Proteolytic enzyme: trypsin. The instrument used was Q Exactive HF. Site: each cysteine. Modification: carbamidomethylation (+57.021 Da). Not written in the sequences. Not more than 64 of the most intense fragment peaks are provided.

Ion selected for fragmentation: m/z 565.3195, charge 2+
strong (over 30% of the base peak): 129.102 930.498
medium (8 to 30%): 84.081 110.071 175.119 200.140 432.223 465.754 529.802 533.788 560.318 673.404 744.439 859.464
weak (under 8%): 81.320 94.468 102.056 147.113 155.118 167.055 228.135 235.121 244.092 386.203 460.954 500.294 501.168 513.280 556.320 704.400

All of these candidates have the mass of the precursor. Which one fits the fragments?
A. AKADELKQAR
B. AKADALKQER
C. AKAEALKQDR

Choose B, AKADALKQER.

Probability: 0.99
Fragment assignments: 84.081 (Imm-K-NH3), 102.056 (Imm-E), 175.119 (y1), 200.140 (b2), 386.203 (b4), 432.223 (y3), 465.754 (y8 2+), 529.802 (y9 2+), 556.320 (precursor-H2O 2+), 560.318 (y4), 673.404 (y5), 744.439 (y6), 859.464 (y7), 930.498 (y8)